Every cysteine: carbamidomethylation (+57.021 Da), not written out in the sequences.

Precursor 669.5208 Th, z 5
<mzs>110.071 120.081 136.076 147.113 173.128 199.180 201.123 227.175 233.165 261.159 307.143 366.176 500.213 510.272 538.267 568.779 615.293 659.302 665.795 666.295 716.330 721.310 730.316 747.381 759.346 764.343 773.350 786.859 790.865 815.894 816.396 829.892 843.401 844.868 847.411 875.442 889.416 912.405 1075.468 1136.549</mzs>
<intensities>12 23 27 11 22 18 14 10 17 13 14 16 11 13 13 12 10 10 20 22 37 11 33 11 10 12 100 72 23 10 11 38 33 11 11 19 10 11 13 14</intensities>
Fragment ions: 147.11 y1, 307.14 y2, 665.80 y10++, 730.32 y11++, 786.86 y12++, 843.40 y13++, 366.18 b3, 615.29 b11++, 716.33 b13++, 773.35 b14++, 829.89 b15++, 721.31 y11-H2O++, 764.34 b14-H2O++, 201.12 a2, 199.18 int II-CO, 227.18 int II, 110.07 immonium H, 136.08 immonium Y, 666.30 y10++ iso1
Possible sequences:
1) LN(deam)HPVTHVDQSSDNIIIETLNHEHYECK [0.90]
Formula: C143H219N41O50S; Monoisotopic mass: 3342.5575 Da; Mass error: +3.0 ppm; Matched intensity: 64%; Bond coverage: 10 of 27; Protein: Amine oxidase [flavin-containing] A (MAOA, P21397); Position in protein: 240-267

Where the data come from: Taxonomy: Homo sapiens. Experimental condition: material: prostate tissue, FFPE radical prostatectomy; extract: whole cell protein extract, FASP digest; method: super-SILAC spike-in, SAX fractionation, Q Exactive. Proteins were proteolysed with trypsin. Fragment ions were generated by HCD.